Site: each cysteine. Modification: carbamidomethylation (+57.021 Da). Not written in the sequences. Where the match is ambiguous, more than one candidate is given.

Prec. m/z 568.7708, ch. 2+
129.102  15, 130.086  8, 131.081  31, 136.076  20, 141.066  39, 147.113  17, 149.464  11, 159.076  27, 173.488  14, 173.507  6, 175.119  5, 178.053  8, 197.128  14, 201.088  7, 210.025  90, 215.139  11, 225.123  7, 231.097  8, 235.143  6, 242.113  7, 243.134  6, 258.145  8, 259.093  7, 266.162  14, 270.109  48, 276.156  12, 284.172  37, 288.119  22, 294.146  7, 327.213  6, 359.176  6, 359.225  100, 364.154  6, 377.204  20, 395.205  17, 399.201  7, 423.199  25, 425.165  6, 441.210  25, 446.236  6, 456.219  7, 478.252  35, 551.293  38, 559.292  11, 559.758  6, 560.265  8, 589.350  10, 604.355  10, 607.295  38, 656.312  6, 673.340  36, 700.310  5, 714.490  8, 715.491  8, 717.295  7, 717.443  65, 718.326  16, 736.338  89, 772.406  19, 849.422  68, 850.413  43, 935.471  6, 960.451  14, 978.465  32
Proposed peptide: GTELEETTEK
Chance of being right: 0.99
Not ruled out: nothing close
Modifications: none
Elemental formula: C46H77N11O22
Mass error: +2.3 ppm
Share of listed intensity explained: 44%
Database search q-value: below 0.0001
Source protein: Apolipoprotein B receptor (Apobr, Q8VBT6)
Protein positions: 679-688
Observed mass: 1135.527 Da
Residues whose order the peaks leave open: G1-T2
Ion assignments:
m/z 129.102: y1-18
m/z 130.086: y1-17
m/z 131.081: a2
m/z 141.066: b2-18
m/z 147.113: y1
m/z 159.076: b2
m/z 215.139: internal EL-28
m/z 225.123: internal EL-18
m/z 231.097: internal TE
m/z 243.134: internal EL
m/z 258.145: y2-18
m/z 259.093: internal EE
m/z 270.109: b3-18
m/z 276.156: y2
m/z 288.119: b3
m/z 377.204: y3
m/z 478.252: y4
m/z 607.295: y5
m/z 718.326: y6-18
m/z 736.338: y6
m/z 849.422: y7
m/z 960.451: y8-18
m/z 978.465: y8
Probably co-isolated: EAYVNANQAR [z=2] - y1 175.119, b2 201.088, b3 364.154, y5 559.292, y6 673.340, y7 772.406, y8 935.471

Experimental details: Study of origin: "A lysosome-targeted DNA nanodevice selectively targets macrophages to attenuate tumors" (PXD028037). The sample was sourced from Mus musculus. The peptides result from digestion with trypsin. Acquired on Orbitrap Fusion Lumos with HCD.